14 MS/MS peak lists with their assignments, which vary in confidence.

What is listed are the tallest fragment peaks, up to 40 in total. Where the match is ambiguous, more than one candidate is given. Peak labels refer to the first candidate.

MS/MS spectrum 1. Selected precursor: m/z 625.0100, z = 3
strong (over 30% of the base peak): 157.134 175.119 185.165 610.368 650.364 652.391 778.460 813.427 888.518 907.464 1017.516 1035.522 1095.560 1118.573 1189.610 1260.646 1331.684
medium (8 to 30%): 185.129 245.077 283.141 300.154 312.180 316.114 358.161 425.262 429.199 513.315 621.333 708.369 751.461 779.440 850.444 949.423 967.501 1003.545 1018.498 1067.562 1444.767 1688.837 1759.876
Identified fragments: y1 +R 175.119 | y5 513.315 | y6 +P 610.368 | y8 +PA 778.460 | b6 650.364 | b7 +Y 813.427 | b9 +PG 967.501 | b10 +Q 1095.560 | a10 1067.562 | int(PGQ) 283.141
Proposed peptide: LRPPADYPGQPAPPLAGR (prob. 90%)
Share of listed intensity explained: 30%
From protein: Endonuclease III (pdg, A0ABY3Z225)
Protein's organism: Streptomyces rimosus
Stretches of unproven order: L1-D6, P8-G9, P11-A12, P14-G17

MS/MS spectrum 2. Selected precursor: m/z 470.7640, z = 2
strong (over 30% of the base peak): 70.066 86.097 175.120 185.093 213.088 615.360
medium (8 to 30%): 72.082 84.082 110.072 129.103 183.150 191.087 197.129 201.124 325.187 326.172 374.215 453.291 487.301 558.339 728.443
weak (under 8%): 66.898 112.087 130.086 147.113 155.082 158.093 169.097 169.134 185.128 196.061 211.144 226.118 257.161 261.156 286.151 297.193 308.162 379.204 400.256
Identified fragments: y1 +R 175.120 | y3 +AQ 374.215 | y4 +L 487.301 | y5 +A 558.339 | y6 +G 615.360 | y7 +L 728.443 | b2 +DP 213.088 | b3 +L 326.172 | y1-NH3 158.093 | y2-NH3 286.151 | b3-H2O 308.162 | a2 185.093 | int(PL-CO) 183.150 | int(AL) 185.128 | int(PL) 211.144 | immonium P 70.066 | immonium L/I 86.097 | immonium R-NH3 112.087
Proposed peptide: DPLGALAQR (prob. 99%)
Share of listed intensity explained: 72%
From protein: Glucose-6-phosphate dehydrogenase subunit (SRIMR7_31465, A0ABY3Z8Q1)
Protein's organism: Streptomyces rimosus
Stretches of unproven order: D1-P2, A7-Q8

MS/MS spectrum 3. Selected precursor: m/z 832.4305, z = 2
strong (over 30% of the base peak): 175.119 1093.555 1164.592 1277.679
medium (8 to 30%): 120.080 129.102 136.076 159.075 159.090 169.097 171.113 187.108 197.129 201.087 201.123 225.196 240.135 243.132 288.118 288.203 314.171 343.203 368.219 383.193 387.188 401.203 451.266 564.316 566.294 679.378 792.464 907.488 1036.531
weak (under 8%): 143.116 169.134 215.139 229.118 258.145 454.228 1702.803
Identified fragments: y1 +R 175.119 | y2 +L 288.203 | y3 +Y 451.266 | y4 +D 566.294 | y5 +L 679.378 | y6 +L 792.464 | y7 +D 907.488 | y8 +E 1036.531 | y9 +G 1093.555 | y10 +A 1164.592 | y11 +L 1277.679 | b2 +VS 187.108 | b3 +A 258.145 | b4 +E 387.188 | b2-H2O 169.097 | b3-H2O 240.135 | int(SA) 159.075 | int(AE) 201.087 | int(DL-CO) 201.123 | int(EL-CO) 215.139 | int(DL) 229.118 | int(EL) 243.132 | int(SAE) 288.118 | int(AEL) 314.171 | int(SAEL) 401.203 | immonium Y 136.076
Proposed peptide: VSAELAGEDLLDYLR (prob. 99%)
Share of listed intensity explained: 81%
From protein: Zinc metalloprotease Rip3 (rip2, A0ABY3ZF38)
Protein's organism: Streptomyces rimosus
Stretches of unproven order: V1-S2

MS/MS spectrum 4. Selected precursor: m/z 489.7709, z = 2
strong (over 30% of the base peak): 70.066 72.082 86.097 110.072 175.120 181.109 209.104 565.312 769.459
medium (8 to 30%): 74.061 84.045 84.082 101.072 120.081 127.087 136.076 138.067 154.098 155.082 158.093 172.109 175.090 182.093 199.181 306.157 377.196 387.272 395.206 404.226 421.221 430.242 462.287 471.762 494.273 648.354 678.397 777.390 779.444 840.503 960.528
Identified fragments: y1 +R 175.120 | y3 +YG 395.206 | y4 +V 494.273 | y5 +A 565.312 | y6 +L 678.397 | y7 +T 779.444 | y1-NH3 158.093 | y3-H2O 377.196 | b2-H2O 182.093 | a1 101.072 | a2 172.109 | immonium V 72.082 | immonium T 74.061 | immonium Q-NH3 84.045 | immonium L/I 86.097 | immonium Y 136.076
Proposed peptide: QATLAVYGR (prob. 99%)
Share of listed intensity explained: 42%
From protein: Phosphoribosylaminoimidazole-succinocarboxamide synthase (purC, A0ABY3Z2Z7)
Protein's organism: Streptomyces rimosus
Stretches of unproven order: Q1-A2, Y7-G8

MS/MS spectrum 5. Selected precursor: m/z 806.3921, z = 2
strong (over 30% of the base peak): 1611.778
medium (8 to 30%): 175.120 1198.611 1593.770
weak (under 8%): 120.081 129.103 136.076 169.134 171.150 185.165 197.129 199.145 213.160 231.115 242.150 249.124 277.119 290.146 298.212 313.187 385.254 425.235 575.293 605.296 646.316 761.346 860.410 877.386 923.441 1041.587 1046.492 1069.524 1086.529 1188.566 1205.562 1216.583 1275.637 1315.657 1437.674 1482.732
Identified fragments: y1 +R 175.120 | y2 +D 290.146 | y4 +RE 575.293 | y13 1482.732 | b2 +EF 277.119 | b6 605.296 | b13 1437.674 | y7-NH3 877.386 | y9-H2O 1046.492 | y11-NH3 1205.562 | a2 249.124 | precursor 1611.778 | immonium F 120.081
Proposed peptide: EFLSAGLGFDREDR (prob. 90%)
Share of listed intensity explained: 59%
From protein: Adenylyl-sulfate kinase (sat/cysC, A0ABY3YXN9)
Protein's organism: Streptomyces rimosus
Stretches of unproven order: L3-G6, L7-D10, R11-E12

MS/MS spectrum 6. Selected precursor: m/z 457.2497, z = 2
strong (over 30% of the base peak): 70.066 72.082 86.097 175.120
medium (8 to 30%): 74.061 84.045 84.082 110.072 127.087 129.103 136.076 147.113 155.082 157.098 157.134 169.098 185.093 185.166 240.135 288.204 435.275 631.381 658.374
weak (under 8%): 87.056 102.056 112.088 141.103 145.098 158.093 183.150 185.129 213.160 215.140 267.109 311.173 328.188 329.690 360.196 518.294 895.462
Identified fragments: y1 +R 175.120 | y6 658.374 | y6 2+ 329.690 | b2 +SP 185.093 | y1-NH3 158.093 | a2 157.098 | int(PA-CO) 141.103 | int(LA-CO) 157.134 | int(PA) 169.098 | int(LA) 185.129 | immonium P 70.066 | immonium L/I 86.097 | immonium R-NH3 112.088
Proposed peptide: SPAPLAAMR (prob. 90%)
Share of listed intensity explained: 50%
From protein: Shikimate dehydrogenase (aroE, A0ABY3ZFL2)
Protein's organism: Streptomyces rimosus
Stretches of unproven order: S1-P2, P4-M8

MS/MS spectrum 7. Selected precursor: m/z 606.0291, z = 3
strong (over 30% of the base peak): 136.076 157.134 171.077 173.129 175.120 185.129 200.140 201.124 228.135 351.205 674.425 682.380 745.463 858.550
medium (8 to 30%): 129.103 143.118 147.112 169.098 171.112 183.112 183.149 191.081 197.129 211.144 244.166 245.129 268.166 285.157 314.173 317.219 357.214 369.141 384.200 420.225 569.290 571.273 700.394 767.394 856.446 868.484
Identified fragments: y1 +K 147.112 | y3 +GI 317.219 | y6 +PFI 674.425 | y7 +A 745.463 | y8 +I 858.550 | b2 +NL 228.135 | b3 +G 285.157 | y1-H2O 129.103 | a2 200.140 | immonium Y 136.076
Proposed peptide: NLGIYGLGGLIAPFIGIK (prob. 90%)
Share of listed intensity explained: 31%
From protein: Potassium-transporting ATPase ATP-binding subunit (kdpB1, A0ABY3YXL4)
Protein's organism: Streptomyces rimosus
Stretches of unproven order: N1-L2, I4-L10, P13-I15, G16-I17

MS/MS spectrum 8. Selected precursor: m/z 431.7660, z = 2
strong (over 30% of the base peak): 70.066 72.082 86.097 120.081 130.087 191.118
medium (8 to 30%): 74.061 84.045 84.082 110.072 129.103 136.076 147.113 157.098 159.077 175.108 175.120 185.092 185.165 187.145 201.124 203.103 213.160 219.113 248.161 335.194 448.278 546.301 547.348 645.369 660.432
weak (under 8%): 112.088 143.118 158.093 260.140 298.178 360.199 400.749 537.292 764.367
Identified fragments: y1 +K 147.113 | y2 +T 248.161 | y3 +S 335.194 | y4 +L 448.278 | y5 +V 547.348 | y6 +I 660.432 | b2 +TT 203.103 | y1-H2O 129.103 | y1-NH3 130.087 | b2-H2O 185.092 | b3-H2O 298.178 | a1 74.061 | a2 175.108 | int(IV-CO) 185.165 | int(LS) 201.124 | int(IV) 213.160 | immonium V 72.082 | immonium K-NH3 84.082 | immonium L/I 86.097
Proposed peptide: TTIVLSTK (prob. 99%)
Share of listed intensity explained: 57%
From protein: HTH-type transcriptional regulator LrpC (lrpC1, A0ABY3Z485)
Protein's organism: Streptomyces rimosus
Stretches of unproven order: none

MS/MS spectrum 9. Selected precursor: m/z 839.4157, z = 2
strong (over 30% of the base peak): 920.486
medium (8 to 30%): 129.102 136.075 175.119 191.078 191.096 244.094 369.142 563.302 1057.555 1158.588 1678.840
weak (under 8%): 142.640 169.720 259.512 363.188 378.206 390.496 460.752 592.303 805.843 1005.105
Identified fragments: y1 +R 175.119 | y7 920.486 | y7 2+ 460.752 | y8 +H 1057.555 | y9 +T 1158.588 | b3 +GDA 244.094 | int(YLT) 378.206 | immonium Y 136.075
Proposed peptide: GDAYLTHPVFHQHR (prob. 90%)
Share of listed intensity explained: 58%
From protein: Glycine dehydrogenase (decarboxylating) (gcvP, A0ABY3ZBT4)
Protein's organism: Streptomyces rimosus
Stretches of unproven order: G1-A3, Y4-L5, P8-H13

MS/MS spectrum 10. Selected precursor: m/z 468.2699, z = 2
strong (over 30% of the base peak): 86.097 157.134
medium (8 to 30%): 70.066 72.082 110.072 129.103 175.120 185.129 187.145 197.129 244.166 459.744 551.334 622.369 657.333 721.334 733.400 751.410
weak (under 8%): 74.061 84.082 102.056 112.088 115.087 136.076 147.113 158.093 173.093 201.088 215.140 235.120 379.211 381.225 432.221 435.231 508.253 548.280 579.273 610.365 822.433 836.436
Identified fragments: y1 +K 147.113 | y2 +P 244.166 | y3 +H 381.225 | y5 +GI 551.334 | y6 +A 622.369 | y7 +E 751.410 | b2 +LA 185.129 | y1-H2O 129.103 | y7-H2O 733.400 | a2 157.134 | int(AE-CO) 173.093 | int(AE) 201.088 | int(HP) 235.120 | int(AGIH) 379.211 | immonium P 70.066 | immonium K-NH3 84.082 | immonium L/I 86.097 | immonium E 102.056 | immonium H 110.072
Proposed peptide: LAEAGIHPK (prob. 99%)
Share of listed intensity explained: 67%
From protein: Sugar phosphatase YfbT (yfbT2, A0ABY3ZA25)
Protein's organism: Streptomyces rimosus
Stretches of unproven order: L1-A2, G5-I6

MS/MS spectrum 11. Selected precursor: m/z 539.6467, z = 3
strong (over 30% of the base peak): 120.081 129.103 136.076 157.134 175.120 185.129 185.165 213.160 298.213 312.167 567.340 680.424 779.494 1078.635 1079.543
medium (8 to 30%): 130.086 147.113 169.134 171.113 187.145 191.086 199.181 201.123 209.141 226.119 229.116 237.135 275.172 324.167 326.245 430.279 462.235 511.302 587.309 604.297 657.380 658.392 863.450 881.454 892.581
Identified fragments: y1 +K 147.113 | y9 1079.543 | b2 +VL 213.160 | y1-H2O 129.103 | y1-NH3 130.086 | a2 185.165 | int(LVL) 326.245 | immonium Y 136.076
Proposed peptide: VLVLIPTQEDAYKK (prob. 60%); alternatively another sequence or form (prob. 40%)

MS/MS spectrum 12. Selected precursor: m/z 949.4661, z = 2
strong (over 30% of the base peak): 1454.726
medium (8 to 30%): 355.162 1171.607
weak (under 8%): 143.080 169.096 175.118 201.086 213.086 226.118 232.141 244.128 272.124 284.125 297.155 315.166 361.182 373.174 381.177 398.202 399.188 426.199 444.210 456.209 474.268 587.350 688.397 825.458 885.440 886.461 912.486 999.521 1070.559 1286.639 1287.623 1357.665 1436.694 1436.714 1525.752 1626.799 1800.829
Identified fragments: y1 +R 175.118 | y2 +G 232.141 | y3 +E 361.182 | y4 +L 474.268 | y5 +L 587.350 | y6 +T 688.397 | y7 +H 825.458 | y8 +S 912.486 | y9 +S 999.521 | y10 +A 1070.559 | y11 +T 1171.607 | y12 +D 1286.639 | y13 +A 1357.665 | y14 +P 1454.726 | y15 +A 1525.752 | y16 +T 1626.799 | b2 +AA 143.080 | b3 +E 272.124 | b4 +T 373.174 | b5 +A 444.210 | y14-H2O 1436.714 | b4-H2O 355.162 | b5-H2O 426.199 | a3 244.128 | int(AP) 169.096 | int(AE) 201.086 | int(PAD) 284.125 | int(ETAP) 399.188 | int(PADTA) 456.209
Proposed peptide: AAETAPADTASSHTLLEGR (prob. 99%)
Share of listed intensity explained: 89%
From protein: Ribonuclease 3 (rnc, A0ABY3YYC7)
Protein's organism: Streptomyces rimosus
Stretches of unproven order: none

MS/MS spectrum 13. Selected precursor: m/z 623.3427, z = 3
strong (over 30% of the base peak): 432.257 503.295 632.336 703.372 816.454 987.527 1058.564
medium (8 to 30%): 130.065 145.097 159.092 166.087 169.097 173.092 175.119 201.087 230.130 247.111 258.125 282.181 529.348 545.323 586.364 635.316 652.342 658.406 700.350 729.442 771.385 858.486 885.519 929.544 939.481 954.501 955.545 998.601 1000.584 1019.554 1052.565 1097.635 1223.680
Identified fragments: y1 +R 175.119 | y4 +GTV 432.257 | y5 +A 503.295 | y6 +E 632.336 | y7 +A 703.372 | y8 +L 816.454 | y9 +L 929.544 | y10 +A 1000.584 | y11 +P 1097.635 | b2 +TA 173.092 | b7 700.350 | b8 +A 771.385 | b10 +PA 939.481 | b11 +L 1052.565 | a2 145.097 | int(AP) 169.097 | int(AE) 201.087 | int(PAL) 282.181
Proposed peptide: TAEELGVAPALLAEAGTVR (prob. 99%)
Share of listed intensity explained: 57%
From protein: Isopentenyl-diphosphate Delta-isomerase (idi, A0ABY3YUG7)
Protein's organism: Streptomyces rimosus
Stretches of unproven order: T1-A2, E3-V7, G16-V18

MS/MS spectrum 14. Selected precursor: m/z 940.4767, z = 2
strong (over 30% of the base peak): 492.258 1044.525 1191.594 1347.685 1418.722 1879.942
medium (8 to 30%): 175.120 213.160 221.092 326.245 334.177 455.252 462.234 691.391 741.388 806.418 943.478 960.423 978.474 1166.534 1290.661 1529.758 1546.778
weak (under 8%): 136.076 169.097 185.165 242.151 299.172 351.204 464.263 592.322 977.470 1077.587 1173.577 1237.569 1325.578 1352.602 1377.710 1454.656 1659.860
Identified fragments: y1 +R 175.120 | y4 +AAF 464.263 | y5 +Q 592.322 | y6 +V 691.391 | y7 +D 806.418 | y8 +H 943.478 | y9 +T 1044.525 | y10 +F 1191.594 | y11 +V 1290.661 | y12 +G 1347.685 | y13 +A 1418.722 | y14 +Q 1546.778 | y15 +L 1659.860 | b2 +YG 221.092 | b3 +L 334.177 | b4 +Q 462.234 | y10-H2O 1173.577 | y14-NH3 1529.758 | precursor 1879.942 | int(LQ) 242.151 | int(GLQ) 299.172 | immonium Y 136.076
Proposed peptide: YGLQAGVFTHDVQAAFR (prob. 99%)
Share of listed intensity explained: 71%
From protein: NADP-dependent glyceraldehyde-3-phosphate dehydrogenase (gapN, A0ABY3YYS0)
Protein's organism: Streptomyces rimosus
Stretches of unproven order: Y1-G2, A14-F16

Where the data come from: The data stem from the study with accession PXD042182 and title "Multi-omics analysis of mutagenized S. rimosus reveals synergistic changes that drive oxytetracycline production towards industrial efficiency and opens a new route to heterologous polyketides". Source organism: Streptomyces rimosus subsp. rimosus. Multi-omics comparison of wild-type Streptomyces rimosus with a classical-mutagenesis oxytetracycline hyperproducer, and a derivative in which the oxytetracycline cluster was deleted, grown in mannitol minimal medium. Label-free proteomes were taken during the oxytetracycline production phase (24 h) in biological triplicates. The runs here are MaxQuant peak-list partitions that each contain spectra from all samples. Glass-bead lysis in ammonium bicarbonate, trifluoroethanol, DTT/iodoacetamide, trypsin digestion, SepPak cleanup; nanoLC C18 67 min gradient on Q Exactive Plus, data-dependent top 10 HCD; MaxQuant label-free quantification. Proteins were cut into peptides with trypsin. Fragments with a clear isotope pattern were recalculated as singly charged ions.